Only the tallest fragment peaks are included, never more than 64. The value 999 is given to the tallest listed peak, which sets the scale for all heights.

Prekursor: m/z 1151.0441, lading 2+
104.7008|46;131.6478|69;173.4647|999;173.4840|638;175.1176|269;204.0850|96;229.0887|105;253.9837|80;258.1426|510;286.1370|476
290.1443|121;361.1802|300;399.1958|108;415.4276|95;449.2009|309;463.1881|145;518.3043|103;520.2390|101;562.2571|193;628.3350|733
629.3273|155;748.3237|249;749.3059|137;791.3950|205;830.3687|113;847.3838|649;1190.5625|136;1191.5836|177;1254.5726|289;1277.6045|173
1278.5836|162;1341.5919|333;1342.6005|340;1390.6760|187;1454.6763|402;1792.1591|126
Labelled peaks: y1 +R at 175.1176, y2 +D at 290.1443, y3 +A at 361.1802, y6 +PGI at 628.3350, y7 +Y at 791.3950, y12 at 1254.5726, y13 +S at 1341.5919, y14 +L at 1454.6763, b2 +[Carbamidomethyl]-DL at 286.1370, b3 +Y at 449.2009, b4 +A at 520.2390, b6 +NN at 748.3237, b7 +V at 847.3838, y10-NH3(2+) at 562.2571, y12-CH4SO at 1190.5625, y13-CH4SO at 1277.6045, y14-CH4SO at 1390.6760, b7-NH3 at 830.3687, a2 at 258.1426, int(ANNV) at 399.1958, int(YANN) at 463.1881, y13 iso1 at 1342.6005
Proposed peptides:
1) [Carbamidomethyl]-DLYANNVLSGGTTM[Oxidation]YPGIADR [65%]
2) D[Carbamidomethyl]LYANNVLSGGTTM[Oxidation]YPGIADR [5%]
The fragments leave the site open.
Neutral mass: 2300.074 Da

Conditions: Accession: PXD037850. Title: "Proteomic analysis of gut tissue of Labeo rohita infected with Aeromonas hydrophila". The sample comes from Labeo rohita. Sample conditions: material: intestine tissue; treatment: vehicle (PBS injection); time: 48 hours post infection. The digesting enzyme was trypsin. Acquisition: HCD on Orbitrap Fusion.